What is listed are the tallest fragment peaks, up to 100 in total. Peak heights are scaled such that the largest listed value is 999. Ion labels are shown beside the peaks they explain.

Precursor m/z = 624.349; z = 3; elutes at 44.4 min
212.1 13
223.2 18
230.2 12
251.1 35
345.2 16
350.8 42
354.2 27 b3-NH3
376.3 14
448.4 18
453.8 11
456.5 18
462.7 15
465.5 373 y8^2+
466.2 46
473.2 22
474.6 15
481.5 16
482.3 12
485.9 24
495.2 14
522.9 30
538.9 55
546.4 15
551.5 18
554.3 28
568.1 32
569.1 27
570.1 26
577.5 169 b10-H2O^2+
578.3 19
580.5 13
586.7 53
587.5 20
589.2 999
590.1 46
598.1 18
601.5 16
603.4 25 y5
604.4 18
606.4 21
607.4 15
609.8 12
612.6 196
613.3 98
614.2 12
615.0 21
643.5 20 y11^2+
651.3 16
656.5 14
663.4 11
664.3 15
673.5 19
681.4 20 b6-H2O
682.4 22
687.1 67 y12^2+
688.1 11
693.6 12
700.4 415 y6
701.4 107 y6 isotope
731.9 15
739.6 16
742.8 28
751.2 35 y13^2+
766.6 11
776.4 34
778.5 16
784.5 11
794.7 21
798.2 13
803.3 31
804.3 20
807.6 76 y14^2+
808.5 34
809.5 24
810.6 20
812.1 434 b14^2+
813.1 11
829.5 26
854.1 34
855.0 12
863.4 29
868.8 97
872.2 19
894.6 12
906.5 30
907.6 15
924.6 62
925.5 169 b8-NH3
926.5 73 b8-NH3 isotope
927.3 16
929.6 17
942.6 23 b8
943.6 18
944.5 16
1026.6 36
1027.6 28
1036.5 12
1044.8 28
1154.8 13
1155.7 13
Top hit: QEIQSLKDTKPQVQTK, probability 0.99
Mods: none; Molecular formula: C80H139N23O28; Measured neutral mass: 1870.025 Da; Order not fixed by the main ion series: Q1-E2, L6-D8, T9-K10, Q12-Q14, T15-K16

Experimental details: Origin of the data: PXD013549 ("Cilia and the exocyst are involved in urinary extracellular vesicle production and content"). The sample analysed here came from Canis lupus familiaris. Sample conditions: strain: MDCK; material: extracellular vesicles from conditioned medium; medium: MEM with 5% exosome-depleted FBS; extract: ultracentrifugation pellet, tryptic digest. Digestion enzyme: trypsin. The spectra were recorded on LTQ Orbitrap Elite. The fragment scans are low resolution (about ±0.5 m/z).